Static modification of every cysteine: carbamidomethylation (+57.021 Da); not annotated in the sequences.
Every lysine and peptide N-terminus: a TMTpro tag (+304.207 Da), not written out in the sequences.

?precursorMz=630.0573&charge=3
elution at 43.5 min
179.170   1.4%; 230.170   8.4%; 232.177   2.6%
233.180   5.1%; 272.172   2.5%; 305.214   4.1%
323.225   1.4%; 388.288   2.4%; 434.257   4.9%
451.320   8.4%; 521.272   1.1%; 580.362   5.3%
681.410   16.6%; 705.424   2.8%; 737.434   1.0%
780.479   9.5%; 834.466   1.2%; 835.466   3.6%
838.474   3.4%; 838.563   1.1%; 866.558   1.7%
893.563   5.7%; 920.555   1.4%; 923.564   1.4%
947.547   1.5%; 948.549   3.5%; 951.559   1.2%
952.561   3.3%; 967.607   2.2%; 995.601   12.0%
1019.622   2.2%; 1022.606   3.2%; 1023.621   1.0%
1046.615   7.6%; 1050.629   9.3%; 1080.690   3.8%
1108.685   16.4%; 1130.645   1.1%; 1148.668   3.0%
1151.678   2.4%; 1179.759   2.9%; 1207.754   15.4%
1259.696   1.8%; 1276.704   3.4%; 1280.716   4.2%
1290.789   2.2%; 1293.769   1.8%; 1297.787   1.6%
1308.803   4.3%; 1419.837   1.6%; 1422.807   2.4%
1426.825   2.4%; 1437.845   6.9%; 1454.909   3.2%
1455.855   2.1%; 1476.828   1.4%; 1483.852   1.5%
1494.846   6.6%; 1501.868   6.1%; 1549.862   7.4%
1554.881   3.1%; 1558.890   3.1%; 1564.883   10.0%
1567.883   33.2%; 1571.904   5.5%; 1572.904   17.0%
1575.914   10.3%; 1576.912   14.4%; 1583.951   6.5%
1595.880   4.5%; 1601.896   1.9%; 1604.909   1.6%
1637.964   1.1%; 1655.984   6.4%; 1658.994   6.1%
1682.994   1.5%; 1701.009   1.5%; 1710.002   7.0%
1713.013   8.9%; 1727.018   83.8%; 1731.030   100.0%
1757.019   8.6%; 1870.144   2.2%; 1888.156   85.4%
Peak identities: y1 +K = 451.32 | y2 +E = 580.36 | y3 +T = 681.41 | y4 +V = 780.48 | y5 +L = 893.56 | y6 +E = 1022.61 | y7 +K = 1454.91 | b1 +E = 434.26 | b2 +K = 866.56 | b3 +E = 995.60 | b4 +L = 1108.69 | b5 +V = 1207.75 | b6 +T = 1308.80 | b7 +E = 1437.85 | b6-H2O = 1290.79 | b7-H2O = 1419.84 | a2 = 838.56 | a3 = 967.61 | a4 = 1080.69 | a5 = 1179.76 | parent = 1888.16 | whole tag = 305.21
Peptide matches:
1. EKELVTEK [confident]
Formula: C66[13C]21H149N13[15N]6O25
Monoisotopic mass: 1887.1499 Da
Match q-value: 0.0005
Taxon: Rattus norvegicus

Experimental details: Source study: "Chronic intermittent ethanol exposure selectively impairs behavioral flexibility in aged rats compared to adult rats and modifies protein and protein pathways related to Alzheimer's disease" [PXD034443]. This sample is of Rattus norvegicus origin. Young adult (8 weeks) and aged (70 weeks) rats received ethanol or water by gavage every other day ten times, then were tested for spatial memory and behavioral flexibility. Hippocampal proteomes and phosphoproteomes were compared between ethanol- and water-treated rats within each age group using TMTpro multiplexing, with one plex per age group fractionated into many runs. Conditions of this sample: material: hippocampus; time: aged (70 weeks old at start); tmt mix: ethanol gavage and water gavage rats; fraction: 1. The digesting enzyme was trypsin. Recorded on Q Exactive HF.